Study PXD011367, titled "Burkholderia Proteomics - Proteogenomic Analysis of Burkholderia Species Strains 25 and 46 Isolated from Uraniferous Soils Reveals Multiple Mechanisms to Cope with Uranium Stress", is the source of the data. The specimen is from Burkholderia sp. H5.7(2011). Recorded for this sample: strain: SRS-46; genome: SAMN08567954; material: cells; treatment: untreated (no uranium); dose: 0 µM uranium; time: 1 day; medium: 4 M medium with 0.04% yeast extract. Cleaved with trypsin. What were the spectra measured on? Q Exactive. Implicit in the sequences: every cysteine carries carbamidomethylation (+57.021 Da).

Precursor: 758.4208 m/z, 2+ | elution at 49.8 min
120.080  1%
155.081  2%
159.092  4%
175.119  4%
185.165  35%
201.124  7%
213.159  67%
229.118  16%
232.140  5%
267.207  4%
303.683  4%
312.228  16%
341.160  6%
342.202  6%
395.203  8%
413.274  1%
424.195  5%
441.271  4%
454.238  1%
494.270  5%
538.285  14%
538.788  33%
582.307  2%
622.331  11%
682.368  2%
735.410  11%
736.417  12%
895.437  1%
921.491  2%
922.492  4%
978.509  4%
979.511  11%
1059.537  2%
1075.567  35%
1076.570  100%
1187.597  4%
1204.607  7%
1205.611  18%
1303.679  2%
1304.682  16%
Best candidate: VLVEPGWLQVYGR
Certainty: near certain, 99%
Other candidates: none
Chemical formula: C72H110N18O18; Calculated monoisotopic mass: 1514.8245 Da; Share of listed intensity explained: 56%; Bonds covered: 11 of 12; Neutral mass: 1514.827 Da
Interpreted peaks: 155.081 (internal PG), 159.092 (Imm-W), 175.119 (y1), 185.165 (a2), 201.124 (internal VE-CO), 213.159 (b2), 229.118 (internal VE), 232.140 (y2), 312.228 (b3), 341.160 (internal PGW), 342.202 (internal LVE), 395.203 (y3), 413.274 (a4), 441.271 (b4), 494.270 (y4), 538.285 (y9^2+), 622.331 (y5), 735.410 (y6), 921.491 (y7), 978.509 (y8), 1075.567 (y9), 1187.597 (y10-NH3), 1204.607 (y10), 1303.679 (y11)